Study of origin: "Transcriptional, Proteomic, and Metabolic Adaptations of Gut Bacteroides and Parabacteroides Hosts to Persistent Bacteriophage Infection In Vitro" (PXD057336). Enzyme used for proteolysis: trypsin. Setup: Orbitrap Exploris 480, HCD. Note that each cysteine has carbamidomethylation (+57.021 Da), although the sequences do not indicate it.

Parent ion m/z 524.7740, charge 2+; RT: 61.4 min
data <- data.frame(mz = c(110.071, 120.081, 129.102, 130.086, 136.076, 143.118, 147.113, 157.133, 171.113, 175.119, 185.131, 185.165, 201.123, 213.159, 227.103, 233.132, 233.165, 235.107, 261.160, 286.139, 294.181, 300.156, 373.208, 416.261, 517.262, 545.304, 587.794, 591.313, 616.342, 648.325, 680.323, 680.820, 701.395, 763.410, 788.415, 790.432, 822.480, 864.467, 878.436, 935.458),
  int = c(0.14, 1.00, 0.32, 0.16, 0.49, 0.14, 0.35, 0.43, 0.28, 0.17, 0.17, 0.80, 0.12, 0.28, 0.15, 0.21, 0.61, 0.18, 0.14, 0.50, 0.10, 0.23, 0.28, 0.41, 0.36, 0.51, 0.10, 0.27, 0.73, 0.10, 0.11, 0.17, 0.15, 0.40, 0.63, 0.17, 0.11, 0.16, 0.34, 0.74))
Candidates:
  LGDFAEGIAR: 0.99
PTMs: none
Chemical formula: C46H73N13O15
Calculated mass: 1047.5349 Da
Error: -1.4 ppm
Matched intensity: 43%
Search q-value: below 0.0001
Observed mass: 1047.533 Da
Stretches of unproven order: G7-A9
Peak identities:
immonium F 120.081
y9 935.458
y6 616.342
y5 545.304
b3 286.139
y4 416.261
y7 763.410
y8 878.436
b2 171.113
int. EGI 300.156
y1 175.119
a2 143.118